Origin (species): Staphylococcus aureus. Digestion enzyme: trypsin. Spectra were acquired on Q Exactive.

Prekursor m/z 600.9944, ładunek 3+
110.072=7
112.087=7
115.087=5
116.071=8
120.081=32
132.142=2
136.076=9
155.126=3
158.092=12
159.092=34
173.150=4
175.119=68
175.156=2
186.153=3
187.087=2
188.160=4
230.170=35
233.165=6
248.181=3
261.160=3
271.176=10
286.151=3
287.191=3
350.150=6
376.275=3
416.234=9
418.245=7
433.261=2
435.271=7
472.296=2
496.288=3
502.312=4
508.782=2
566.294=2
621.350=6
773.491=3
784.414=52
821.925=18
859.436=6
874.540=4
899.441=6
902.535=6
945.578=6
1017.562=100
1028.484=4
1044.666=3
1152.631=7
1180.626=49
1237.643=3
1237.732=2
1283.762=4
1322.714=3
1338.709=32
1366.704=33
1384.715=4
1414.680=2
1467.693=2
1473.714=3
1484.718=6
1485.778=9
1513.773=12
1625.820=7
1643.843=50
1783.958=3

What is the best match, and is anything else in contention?
[+229.1629]-GEK[+229.1629]EDYWFLR
Estimated probability: 99%

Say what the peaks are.
175.119: y(1), 435.271: y(3), 621.350: y(4), 784.414: y(5), 899.441: y(6), 1028.484: y(7), 287.191: b(1), 416.234: b(2), 773.491: b(3), 902.535: b(4), 1017.562: b(5), 1180.626: b(6), 1366.704: b(7), 1513.773: b(8), 158.092: y(1)-NH3, 271.176: y(2)-NH3, 418.245: y(3)-NH3, 874.540: a(4), 1152.631: a(6), 1338.709: a(7), 1485.778: a(8), 233.165: FL-CO internal, 261.160: FL internal, 350.150: YW internal, 112.087: imm R-NH3, 120.081: imm F, 136.076: imm Y, 159.092: imm W, 230.170: tag ion

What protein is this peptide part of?
DUF2316 family protein (D7S40_04770, A0A641A8Z4), residues 90 to 99 (other genes whose proteins hold it: 9).